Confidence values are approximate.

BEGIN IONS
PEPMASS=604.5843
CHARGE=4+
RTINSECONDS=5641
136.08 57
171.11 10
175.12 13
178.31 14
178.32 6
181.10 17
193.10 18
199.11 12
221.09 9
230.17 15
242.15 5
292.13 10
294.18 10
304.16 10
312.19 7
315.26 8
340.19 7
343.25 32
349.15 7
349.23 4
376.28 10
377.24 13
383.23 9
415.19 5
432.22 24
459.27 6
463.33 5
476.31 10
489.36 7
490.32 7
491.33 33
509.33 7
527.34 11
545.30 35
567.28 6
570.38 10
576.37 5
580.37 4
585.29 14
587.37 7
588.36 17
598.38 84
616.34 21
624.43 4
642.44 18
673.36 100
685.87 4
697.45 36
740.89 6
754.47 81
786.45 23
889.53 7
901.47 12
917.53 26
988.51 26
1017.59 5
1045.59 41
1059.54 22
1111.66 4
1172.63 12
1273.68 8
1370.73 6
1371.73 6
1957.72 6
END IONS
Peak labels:
| m/z | ion |
|---|---|
| 673.36 | y_6 |
| 598.38 | b_4 |
| 754.47 | b_6 |
| 136.08 | immonium Y |
| 1045.59 | b_8 |
| 697.45 | b_5 |
| 545.30 | y_4 |
| 343.25 | b_1 |
| 917.53 | b_7 |
| 988.51 | y_9 |
| 432.22 | y_3 |
| 786.45 | y_7 |
| 1059.54 | y_10 |
| 616.34 | y_5 |
| 193.10 | GY-CO internal |
| 181.10 | PT-H2O internal |
| 230.17 | tag ion |
| 585.29 | PTLASD internal |
| 175.12 | y_1 |
| 1172.63 | y_11 |
| 901.47 | y_8 |
| 199.11 | PT internal |
| 527.34 | b_3 |
| 292.13 | YQ internal |
| 304.16 | y_2 |
| 171.11 | AV internal |
| 570.38 | a_4 |
| 294.18 | PTL-H2O internal |
| 221.09 | GY internal |
| 383.23 | PTLA internal |
| 315.26 | a_1 |
| 1273.68 | y_12 |
| 312.19 | PTL internal |
| 509.33 | b_3-H2O |
| 889.53 | a_7 |
| 349.15 | GYQ internal |
| 740.89 | y_14-H2O 2+ |
| 1371.73 | y_13 iso1 |
| 1370.73 | y_13 |
| 415.19 | y_3-NH3 |
| 242.15 | LQ internal |
| 1017.59 | a_8 |
| 580.37 | b_4-H2O |
| 685.87 | y_13 2+ |
Putative peptide: [TMT6plex]-IPSAVGYQPTLASDLGALQER
Match confidence: 99%
Alternative assignments: n/a
PTMs: a TMT 6/10/11-plex tag on the N-terminus | Chemical formula: C104[13C]4H176N27[15N]O34 | Calculated monoisotopic mass: 2414.3008 Da | Precursor error: +3.0 ppm | Backbone bonds with an ion: 19 of 20 | Precursor neutral mass: 2414.308 Da | Order not fixed by the main ion series: P2-S3

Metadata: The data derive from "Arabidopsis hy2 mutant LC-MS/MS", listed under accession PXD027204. The sample derives from Arabidopsis thaliana. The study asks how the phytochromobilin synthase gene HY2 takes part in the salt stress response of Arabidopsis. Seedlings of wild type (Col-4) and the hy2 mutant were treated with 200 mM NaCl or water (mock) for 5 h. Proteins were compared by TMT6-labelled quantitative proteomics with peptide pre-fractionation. Proteins were subjected to digestion with trypsin. The spectra come from Orbitrap Fusion Lumos, and fragmentation was by HCD.